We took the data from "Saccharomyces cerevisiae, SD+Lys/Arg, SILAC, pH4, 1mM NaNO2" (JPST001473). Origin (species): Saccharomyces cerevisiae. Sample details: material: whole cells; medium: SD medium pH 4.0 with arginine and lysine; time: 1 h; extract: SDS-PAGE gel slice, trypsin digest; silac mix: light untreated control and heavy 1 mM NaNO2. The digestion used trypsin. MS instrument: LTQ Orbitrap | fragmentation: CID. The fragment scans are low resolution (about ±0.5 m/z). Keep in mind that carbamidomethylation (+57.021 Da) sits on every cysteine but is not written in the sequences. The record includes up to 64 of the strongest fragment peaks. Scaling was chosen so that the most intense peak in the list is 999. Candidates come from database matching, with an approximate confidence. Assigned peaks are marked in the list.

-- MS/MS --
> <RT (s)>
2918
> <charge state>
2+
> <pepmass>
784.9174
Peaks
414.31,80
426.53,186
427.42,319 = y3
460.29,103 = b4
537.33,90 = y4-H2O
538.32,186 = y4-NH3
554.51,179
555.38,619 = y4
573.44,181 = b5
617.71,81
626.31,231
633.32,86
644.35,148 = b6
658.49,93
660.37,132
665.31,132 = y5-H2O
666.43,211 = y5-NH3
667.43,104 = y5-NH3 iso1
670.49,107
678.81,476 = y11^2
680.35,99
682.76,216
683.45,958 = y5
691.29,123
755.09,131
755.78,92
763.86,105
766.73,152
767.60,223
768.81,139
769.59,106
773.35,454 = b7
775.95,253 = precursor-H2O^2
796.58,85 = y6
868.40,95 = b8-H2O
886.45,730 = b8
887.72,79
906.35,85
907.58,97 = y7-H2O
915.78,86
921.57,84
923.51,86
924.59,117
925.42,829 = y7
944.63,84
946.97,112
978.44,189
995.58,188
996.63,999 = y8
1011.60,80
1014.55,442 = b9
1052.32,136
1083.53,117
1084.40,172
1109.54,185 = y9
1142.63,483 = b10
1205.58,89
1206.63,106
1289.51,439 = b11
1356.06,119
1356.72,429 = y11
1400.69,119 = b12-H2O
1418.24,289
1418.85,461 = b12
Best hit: VISCLAELQQFEK(+4.03)
Probability correct: 99%
PTMs: a SILAC label on K13
Formula: C69H109[2H]4N17O22S
Error: -1.0 ppm
Bond coverage: 10 of 12
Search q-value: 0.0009
Taxon: Saccharomyces cerevisiae
Measured neutral mass: 1567.820 Da
Order not fixed by the main ion series: V1-I2, S3-C4